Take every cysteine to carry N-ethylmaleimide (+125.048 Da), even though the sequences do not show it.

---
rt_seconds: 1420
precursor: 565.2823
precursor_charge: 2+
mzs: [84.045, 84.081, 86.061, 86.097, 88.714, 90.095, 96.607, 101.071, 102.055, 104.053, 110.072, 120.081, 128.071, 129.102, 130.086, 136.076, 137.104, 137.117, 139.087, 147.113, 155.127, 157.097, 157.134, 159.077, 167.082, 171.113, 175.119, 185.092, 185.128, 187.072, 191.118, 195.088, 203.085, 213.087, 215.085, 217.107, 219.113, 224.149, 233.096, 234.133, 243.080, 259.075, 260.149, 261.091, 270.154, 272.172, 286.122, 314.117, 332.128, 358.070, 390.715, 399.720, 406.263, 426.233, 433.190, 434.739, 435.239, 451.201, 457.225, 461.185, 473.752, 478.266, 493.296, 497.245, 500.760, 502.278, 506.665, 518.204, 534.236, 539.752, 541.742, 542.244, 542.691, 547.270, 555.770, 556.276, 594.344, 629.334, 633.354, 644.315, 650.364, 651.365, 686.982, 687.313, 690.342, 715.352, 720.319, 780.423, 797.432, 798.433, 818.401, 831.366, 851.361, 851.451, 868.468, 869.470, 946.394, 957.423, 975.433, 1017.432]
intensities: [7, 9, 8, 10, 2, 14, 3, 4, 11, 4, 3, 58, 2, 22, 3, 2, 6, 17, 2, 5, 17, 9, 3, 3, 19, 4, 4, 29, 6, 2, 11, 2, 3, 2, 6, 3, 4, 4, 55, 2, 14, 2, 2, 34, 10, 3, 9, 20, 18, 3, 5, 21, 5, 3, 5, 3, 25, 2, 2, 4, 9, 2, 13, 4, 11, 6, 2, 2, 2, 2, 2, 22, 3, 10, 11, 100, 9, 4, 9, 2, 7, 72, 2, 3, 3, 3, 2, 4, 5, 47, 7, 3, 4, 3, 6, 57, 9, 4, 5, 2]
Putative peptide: EMAFGTSK[Label:13C(6)15N(2)]DK[Label:13C(6)15N(2)]
Reliability: 0.99
Chemical formula: C35[13C]12H76N8[15N]4O17S | Precursor error: +3.9 ppm | Precursor neutral mass: 1128.550 Da | Stretches of unproven order: none
Assigned peaks: imm(E-H2O) (84.05) | a1 (102.06) | imm(M) (104.05) | imm(F) (120.08) | y1-H2O (137.12) | y1 (155.13) | int(GT) (159.08) | int(AF-CO) (191.12) | int(MA) (203.09) | int(AF) (219.11) | int(SK[Label:13C(6)15N(2)]) (224.15) | a2 (233.10) | b2-H2O (243.08) | b2 (261.09) | y2 (270.15) | b3-H2O (314.12) | b3 (332.13) | y7-H2O^2 (390.72) | y7^2 (399.72) | y3 (406.26) | y8-H2O^2 (426.23) | y8^2 (435.24) | b4-H2O (461.19) | y4 (493.30) | y9^2 (500.76) | b5-H2O (518.20) | precursor-H2O^2 (556.28) | y5 (594.34) | y6-H2O (633.35) | y6 (651.37) | y7-H2O (780.42) | y7 (798.43) | y8 (869.47) | b9-H2O (957.42) | b9 (975.43)

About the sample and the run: Sampled organism(s): Drosophila melanogaster. Conditions of this sample: strain: S2R+; material: cells; silac mix: Hakai knockdown (heavy) vs lacZ control knockdown (light), forward. The digest was prepared with trypsin. MS instrument: Q Exactive Plus | fragmentation: HCD.